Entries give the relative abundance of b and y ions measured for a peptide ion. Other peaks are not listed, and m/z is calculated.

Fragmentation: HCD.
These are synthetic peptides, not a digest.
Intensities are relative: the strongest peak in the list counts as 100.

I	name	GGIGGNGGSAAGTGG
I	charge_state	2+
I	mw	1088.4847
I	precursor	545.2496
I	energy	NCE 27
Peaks
| 133.061 | 100 | [y2]
| 234.108 | 38 | [y3]
| 228.134 | 26 | [b3]
| 285.156 | 24 | [b4]
| 291.130 | 20 | [y4]
| 856.391 | 20 | [b12]
| 957.438 | 19 | [b13]
| 362.167 | 17 | [y5]
| 456.220 | 17 | [b6]
| 634.279 | 16 | [y9]
| 799.369 | 16 | [b11]
| 728.332 | 15 | [b10]
| 115.050 | 8 | [b2]

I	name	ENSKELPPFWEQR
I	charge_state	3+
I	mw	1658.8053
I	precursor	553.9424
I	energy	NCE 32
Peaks
| 862.421 | 100 | [y6]
| 618.299 | 60 | [y4]
| 480.240 | 53 | [y7(2+)]
| 765.368 | 39 | [y5]
| 432.220 | 20 | [y3]
| 303.178 | 19 | [y2]
| 431.714 | 15 | [y6(2+)]
| 959.473 | 15 | [y7]
| 701.346 | 11 | [b6]
| 175.119 | 8 | [y1]
| 399.703 | 4 | [b7(2+)]
| 798.399 | 4 | [b7]
| 459.220 | 3 | [b4]
| 588.262 | 3 | [b5]
| 309.653 | 2 | [y4(2+)]
| 448.230 | 2 | [b8(2+)]
| 1042.520 | 2 | [b9]

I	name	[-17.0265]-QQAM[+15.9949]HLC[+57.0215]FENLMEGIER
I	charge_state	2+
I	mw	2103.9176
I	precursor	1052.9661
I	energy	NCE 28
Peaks
| 1397.619 | 100 | [y11]
| 824.385 | 64 | [y13(2+)]
| 595.229 | 57 | [b5]
| 708.313 | 55 | [b6]
| 474.267 | 42 | [y4]
| 175.119 | 37 | [y1]
| 1237.588 | 37 | [y10]
| 1510.703 | 36 | [y12]
| 961.477 | 35 | [y8]
| 603.310 | 28 | [y5]
| 1090.520 | 28 | [y9]
| 734.350 | 27 | [y6]
| 311.135 | 22 | [b3]
| 1144.455 | 19 | [b9]
| 897.902 | 18 | [y14(2+)]
| 304.162 | 17 | [y2]
| 1371.582 | 15 | [b11]
| 1015.412 | 14 | [b8]
| 847.434 | 13 | [y7]
| 933.421 | 13 | [y15(2+)]
| 458.170 | 10 | [b4]
| 1647.762 | 10 | [y13]
| 1631.665 | 8 | [b13]
| 1258.498 | 7 | [b10]
| 417.246 | 5 | [y3]
| 1502.623 | 5 | [b12]

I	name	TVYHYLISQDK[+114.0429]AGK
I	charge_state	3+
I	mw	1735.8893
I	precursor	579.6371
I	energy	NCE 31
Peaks
| 777.393 | 100 | [b6]
| 847.427 | 83 | [y7]
| 632.336 | 57 | [y5]
| 664.309 | 44 | [b5]
| 760.395 | 36 | [y6]
| 201.123 | 33 | [b2]
| 890.477 | 29 | [b7]
| 517.309 | 24 | [y4]
| 768.894 | 24 | [y12(2+)]
| 204.134 | 21 | [y2]
| 275.171 | 21 | [y3]
| 960.511 | 17 | [y8]
| 147.113 | 16 | [y1]
| 501.246 | 15 | [b4]
| 424.217 | 13 | [y7(2+)]
| 1236.658 | 11 | [y10]
| 687.362 | 7 | [y11(2+)]
| 332.658 | 6 | [b5(2+)]
| 1073.595 | 6 | [y9]

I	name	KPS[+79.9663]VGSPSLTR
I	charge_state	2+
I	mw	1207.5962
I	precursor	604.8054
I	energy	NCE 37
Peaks
| 226.155 | 100 | [b2]
| 175.119 | 60 | [y1]
| 389.251 | 22 | [y3]
| 276.167 | 16 | [y2]
| 717.389 | 16 | [y7]
| 816.457 | 15 | [y8]

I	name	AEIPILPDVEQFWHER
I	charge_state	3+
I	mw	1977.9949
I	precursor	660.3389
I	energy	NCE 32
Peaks
| 671.812 | 100 | [y10(2+)]
| 201.087 | 81 | [b2]
| 1342.617 | 76 | [y10]
| 728.354 | 59 | [y11(2+)]
| 833.423 | 20 | [y13(2+)]
| 441.220 | 15 | [y3]
| 627.300 | 15 | [y4]
| 774.368 | 14 | [y5]
| 1031.469 | 14 | [y7]
| 902.427 | 13 | [y6]
| 1130.538 | 10 | [y8]
| 304.162 | 8 | [y2]
| 314.171 | 8 | [b3]
| 565.773 | 8 | [y8(2+)]
| 1455.702 | 8 | [y11]
| 175.119 | 6 | [y1]
| 1245.565 | 6 | [y9]
| 623.286 | 4 | [y9(2+)]
| 784.896 | 4 | [y12(2+)]
| 451.717 | 2 | [y6(2+)]
| 387.688 | 1 | [y5(2+)]
| 411.224 | 1 | [b4]

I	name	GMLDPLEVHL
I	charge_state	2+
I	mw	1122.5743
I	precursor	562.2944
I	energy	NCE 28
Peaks
| 707.409 | 100 | [y6]
| 354.208 | 53 | [y6(2+)]
| 189.069 | 45 | [b2]
| 822.436 | 41 | [y7]
| 269.161 | 23 | [y2]
| 935.520 | 23 | [y8]
| 302.153 | 15 | [b3]
| 417.180 | 14 | [b4]
| 368.229 | 9 | [y3]
| 497.272 | 7 | [y4]
| 411.721 | 5 | [y7(2+)]
| 610.356 | 5 | [y5]
| 468.263 | 2 | [y8(2+)]
| 514.233 | 1 | [b5]

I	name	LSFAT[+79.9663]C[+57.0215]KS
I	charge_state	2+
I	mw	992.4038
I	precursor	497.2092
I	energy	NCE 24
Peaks
| 793.295 | 100 | [y6]
| 880.327 | 88 | [y7]
| 201.123 | 71 | [b2]
| 397.151 | 53 | [y6(2+)]
| 646.227 | 26 | [y5]
| 394.175 | 15 | [y3]
| 575.190 | 12 | [y4]
| 440.667 | 9 | [y7(2+)]
| 419.229 | 6 | [b4]
| 106.050 | 4 | [y1]
| 234.145 | 3 | [y2]
| 444.688 | 2 | [b7(2+)]
| 888.369 | 1 | [b7]

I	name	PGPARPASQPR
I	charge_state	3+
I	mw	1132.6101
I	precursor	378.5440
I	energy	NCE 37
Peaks
| 655.352 | 100 | [y6]
| 518.786 | 77 | [y10(2+)]
| 155.081 | 33 | [b2]
| 490.275 | 31 | [y9(2+)]
| 175.119 | 18 | [y1]
| 272.172 | 15 | [y2]
| 441.749 | 14 | [y8(2+)]
| 558.299 | 9 | [y5]
| 487.262 | 8 | [y4]
| 328.180 | 5 | [y6(2+)]
| 406.230 | 5 | [y7(2+)]
| 400.230 | 3 | [y3]
| 323.171 | 2 | [b4]
| 479.272 | 2 | [b5]
| 734.394 | 2 | [b8]
| 862.453 | 2 | [b9]
| 882.490 | 1 | [y8]

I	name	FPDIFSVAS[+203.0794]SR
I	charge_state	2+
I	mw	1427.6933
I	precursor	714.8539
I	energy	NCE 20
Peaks
| 956.468 | 100 | [y7]
| 473.239 | 77 | [b4]
| 809.400 | 74 | [y6]
| 623.299 | 54 | [y4]
| 620.308 | 44 | [b5]
| 641.320 | 36 | [y10(2+)]
| 552.262 | 33 | [y3]
| 360.155 | 32 | [b3]
| 1184.579 | 29 | [y9]
| 722.368 | 24 | [y5]
| 806.408 | 23 | [b7]
| 245.128 | 15 | [b2]
| 707.340 | 15 | [b6]
| 1069.552 | 14 | [y8]
| 877.445 | 12 | [b8]
| 262.151 | 5 | [y2]

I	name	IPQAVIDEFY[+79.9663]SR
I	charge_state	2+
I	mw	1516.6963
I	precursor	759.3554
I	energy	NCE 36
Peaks
| 1009.403 | 100 | [y7]
| 896.319 | 78 | [y6]
| 1179.508 | 77 | [y9]
| 1108.471 | 58 | [y8]
| 781.292 | 30 | [y5]
| 652.249 | 29 | [y4]
| 410.240 | 25 | [b4]
| 175.119 | 14 | [y1]
| 702.813 | 14 | [y11(2+)]
| 211.144 | 13 | [b2]
| 509.308 | 12 | [b5]
| 339.203 | 11 | [b3]
| 505.181 | 10 | [y3]
| 262.151 | 7 | [y2]
| 1404.620 | 3 | [y11]
| 1307.567 | 2 | [y10]

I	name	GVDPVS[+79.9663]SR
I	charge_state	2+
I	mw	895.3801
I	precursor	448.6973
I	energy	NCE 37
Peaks
| 157.097 | 100 | [b2]
| 313.139 | 45 | [y5(2+)]
| 175.119 | 35 | [y1]
| 262.151 | 31 | [y2]
| 429.149 | 14 | [y3]
| 272.124 | 11 | [b3]
| 740.297 | 3 | [y6]

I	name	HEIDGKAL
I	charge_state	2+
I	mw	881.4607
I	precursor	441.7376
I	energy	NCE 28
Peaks
| 376.190 | 100 | [b7(2+)]
| 267.109 | 84 | [b2]
| 203.139 | 54 | [y2]
| 680.336 | 54 | [b6]
| 495.220 | 49 | [b4]
| 552.241 | 37 | [b5]
| 616.366 | 33 | [y6]
| 745.409 | 31 | [y7]
| 132.102 | 30 | [y1]
| 388.255 | 22 | [y4]
| 380.193 | 20 | [b3]
| 340.672 | 16 | [b6(2+)]
| 503.282 | 12 | [y5]
| 751.373 | 6 | [b7]
| 331.234 | 5 | [y3]

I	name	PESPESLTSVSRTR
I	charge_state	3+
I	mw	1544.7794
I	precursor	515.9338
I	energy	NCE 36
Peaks
| 660.349 | 100 | [y12(2+)]
| 616.833 | 71 | [y11(2+)]
| 724.871 | 48 | [y13(2+)]
| 227.103 | 45 | [b2]
| 503.786 | 30 | [y9(2+)]
| 314.135 | 25 | [b3]
| 568.307 | 12 | [y10(2+)]
| 175.119 | 10 | [y1]
| 806.448 | 8 | [y7]
| 705.400 | 5 | [y6]
| 403.728 | 4 | [y7(2+)]
| 1006.564 | 4 | [y9]
| 276.167 | 3 | [y2]
| 460.270 | 3 | [y8(2+)]
| 519.300 | 3 | [y4]
| 919.532 | 2 | [y8]
| 618.368 | 1 | [y5]
| 1135.607 | 1 | [y10]